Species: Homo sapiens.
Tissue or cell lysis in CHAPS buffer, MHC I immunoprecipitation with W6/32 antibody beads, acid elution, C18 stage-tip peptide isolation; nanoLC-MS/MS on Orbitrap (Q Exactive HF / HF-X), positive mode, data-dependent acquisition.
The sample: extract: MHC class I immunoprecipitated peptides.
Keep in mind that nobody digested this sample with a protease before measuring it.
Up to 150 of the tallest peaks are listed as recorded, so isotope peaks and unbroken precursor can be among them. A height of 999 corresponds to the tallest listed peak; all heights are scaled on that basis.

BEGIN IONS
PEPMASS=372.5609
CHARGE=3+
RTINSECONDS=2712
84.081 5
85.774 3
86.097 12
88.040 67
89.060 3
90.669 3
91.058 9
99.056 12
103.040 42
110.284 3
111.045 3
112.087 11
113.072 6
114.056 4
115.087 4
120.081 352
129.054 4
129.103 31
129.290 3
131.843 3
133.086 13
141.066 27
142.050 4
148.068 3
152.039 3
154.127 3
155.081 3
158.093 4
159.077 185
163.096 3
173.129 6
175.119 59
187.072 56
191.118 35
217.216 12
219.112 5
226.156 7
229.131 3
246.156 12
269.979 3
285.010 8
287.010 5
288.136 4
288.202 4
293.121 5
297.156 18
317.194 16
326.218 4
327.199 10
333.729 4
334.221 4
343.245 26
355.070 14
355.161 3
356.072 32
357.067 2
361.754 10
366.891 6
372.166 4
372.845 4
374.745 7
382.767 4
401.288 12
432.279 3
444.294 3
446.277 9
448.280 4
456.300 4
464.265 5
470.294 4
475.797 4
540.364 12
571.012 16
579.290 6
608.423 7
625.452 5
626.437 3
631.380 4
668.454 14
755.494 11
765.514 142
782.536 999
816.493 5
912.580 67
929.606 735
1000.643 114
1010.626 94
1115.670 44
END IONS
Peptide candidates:
- DAFPKRILR, 99%
Modified residues: none; Formula: C51H86N16O12; Explained intensity: 84%; Backbone bonds with an ion: 7 of 8; Protein: Zinc finger protein 195 (ZNF195, O14628); Protein positions: 165-173; Species: Homo sapiens; Measured neutral mass: 1114.661 Da; Order not shown by the fragments: K5-R6
Annotation:
- 175.119: y1
- 288.202: y2
- 401.288: y3
- 343.245: y5^2
- 782.536: y6
- 929.606: y7
- 1000.643: y8
- 334.221: y8^3
- 187.072: b2
- 158.093: y1-NH3
- 540.364: y4-NH3
- 668.454: y5-NH3
- 765.514: y6-NH3
- 912.580: y7-NH3
- 88.040: a1
- 159.077: a2
- 1115.670: p
- 191.118: int(AF-CO)
- 219.112: int(AF)
- 226.156: int(PK)
- 608.423: int(PKRIL)
- 84.081: immonium K-NH3
- 86.097: immonium L/I
- 112.087: immonium R-NH3
- 120.081: immonium F